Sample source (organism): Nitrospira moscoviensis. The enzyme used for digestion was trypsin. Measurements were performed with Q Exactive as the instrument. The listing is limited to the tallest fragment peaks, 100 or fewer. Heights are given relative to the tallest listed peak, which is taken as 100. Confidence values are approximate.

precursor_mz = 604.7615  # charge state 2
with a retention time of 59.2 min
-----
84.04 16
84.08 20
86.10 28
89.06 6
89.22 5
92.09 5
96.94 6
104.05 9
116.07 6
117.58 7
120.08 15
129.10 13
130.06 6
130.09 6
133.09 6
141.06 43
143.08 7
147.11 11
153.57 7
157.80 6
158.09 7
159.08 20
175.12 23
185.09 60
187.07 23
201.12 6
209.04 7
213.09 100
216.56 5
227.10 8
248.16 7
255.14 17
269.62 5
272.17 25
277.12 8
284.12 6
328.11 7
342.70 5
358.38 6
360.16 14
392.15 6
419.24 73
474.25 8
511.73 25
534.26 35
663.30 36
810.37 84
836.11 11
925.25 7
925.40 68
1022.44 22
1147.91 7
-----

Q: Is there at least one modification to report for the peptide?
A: No, there is none to report.

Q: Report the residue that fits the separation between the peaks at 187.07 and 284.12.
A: Taking the difference yields 97.05, in agreement with proline (P), residue mass 97.05.

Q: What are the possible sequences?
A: ADPDFEDFPR 99%

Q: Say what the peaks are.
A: internal-DP 213.09; y6 810.37; y3 419.24; y7 925.40; internal-DP-CO 185.09; y5 663.30; y4 534.26; y2 272.17; y8++ 511.73; b2 187.07; y1 175.12; y8 1022.44; a2 159.08; y2-NH3 255.14; imm(E-H2O) 84.04; imm(F) 120.08; internal-PDF 360.16; internal-FE 277.12; internal-DPD 328.11; y1-NH3 158.09; internal-DFE 392.15; b3 284.12